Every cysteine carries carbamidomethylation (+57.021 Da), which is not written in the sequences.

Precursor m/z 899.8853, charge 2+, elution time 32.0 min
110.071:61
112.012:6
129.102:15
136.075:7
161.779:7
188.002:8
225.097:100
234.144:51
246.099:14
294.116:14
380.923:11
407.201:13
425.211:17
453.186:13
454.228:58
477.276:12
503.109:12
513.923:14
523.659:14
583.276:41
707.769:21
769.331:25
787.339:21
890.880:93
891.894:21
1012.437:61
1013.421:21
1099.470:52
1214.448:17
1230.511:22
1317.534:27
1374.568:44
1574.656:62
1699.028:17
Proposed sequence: HSSLGSMSPSNMEGYSK 0.99
Chemical formula: C73H115N21O28S2 | Explained intensity: 73% | Protein: Coxsackievirus and adenovirus receptor (CXADR, P78310) | Position in protein: 299-315 | Measured neutral mass: 1797.756 Da | Residues the ladder does not order: H1-S2, S3-L4, P9-M12, G14-Y15, S16-K17
Peak identities: 110.071 is Imm-H | 129.102 is y1-H2O | 136.075 is Imm-Y | 225.097 is b2 | 234.144 is y2 | 294.116 is b3-H2O | 407.201 is b4-H2O | 425.211 is b4 | 454.228 is y4 | 583.276 is y5 | 769.331 is b8-H2O | 787.339 is b8 | 890.880 is parent-H2O++ | 1012.437 is y9 | 1099.470 is y10 | 1230.511 is y11 | 1317.534 is y12 | 1374.568 is y13

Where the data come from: The sample under study is from Homo sapiens. Method used for fragmentation: HCD.